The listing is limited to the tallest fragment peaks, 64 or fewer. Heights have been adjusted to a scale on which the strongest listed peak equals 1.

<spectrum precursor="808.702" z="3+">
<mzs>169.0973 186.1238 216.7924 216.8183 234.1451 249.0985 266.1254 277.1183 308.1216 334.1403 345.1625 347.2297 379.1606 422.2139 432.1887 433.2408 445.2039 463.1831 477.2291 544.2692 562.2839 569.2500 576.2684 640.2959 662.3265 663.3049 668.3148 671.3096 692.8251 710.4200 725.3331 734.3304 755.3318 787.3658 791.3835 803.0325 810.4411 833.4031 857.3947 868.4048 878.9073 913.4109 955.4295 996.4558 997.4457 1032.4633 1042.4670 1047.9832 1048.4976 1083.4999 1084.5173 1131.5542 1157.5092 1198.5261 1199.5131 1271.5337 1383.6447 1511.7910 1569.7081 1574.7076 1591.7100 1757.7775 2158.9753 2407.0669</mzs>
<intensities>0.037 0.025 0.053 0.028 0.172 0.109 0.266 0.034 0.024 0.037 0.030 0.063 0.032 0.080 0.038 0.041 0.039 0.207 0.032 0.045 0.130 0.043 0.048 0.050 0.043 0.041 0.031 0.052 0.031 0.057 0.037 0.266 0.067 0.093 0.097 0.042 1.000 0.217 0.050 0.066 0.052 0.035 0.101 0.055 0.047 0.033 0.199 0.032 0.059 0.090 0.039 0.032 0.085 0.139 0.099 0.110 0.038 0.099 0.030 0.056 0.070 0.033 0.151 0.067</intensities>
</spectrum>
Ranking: {"HQGVM[+15.9949]VGMGQK[+57.0215]DSYVGDEAQSK": "moderate, 80%", "HQGVM[+15.9949]VGM[+57.0215]GQKDSYVGDEAQSK": "very low, 5%"}
Measured neutral mass: 2423.084 Da
Fragment ions, taking the likeliest candidate:
y2	234.15
b2-NH3	249.10
b2	266.13
internal VGMG	345.16
b4	422.21
internal QGVM[+15.9949]	432.19
y4	433.24
y5-H2O	544.27
y5	562.28
b5	569.25
b6	668.31
b12^2	671.31
b7	725.33
y7	734.33
precursor-CH4SO^3	787.37
precursor-NH3^3	803.03
y8	833.40
y16^2	878.91
b9	913.41
y9	996.46
y19-H2O^2	1042.47
y10	1083.50
y11	1198.53
y12	1383.64
b14	1591.71
y20	2158.98

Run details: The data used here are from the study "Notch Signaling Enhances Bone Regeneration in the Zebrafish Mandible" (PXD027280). Species: Danio rerio. Sample conditions: material: regenerating mandible tissue. Proteins were proteolysed with trypsin. Instrument for these spectra: Q Exactive HF. Processing: isotope clusters collapsed and converted to charge 1; other peaks left as measured.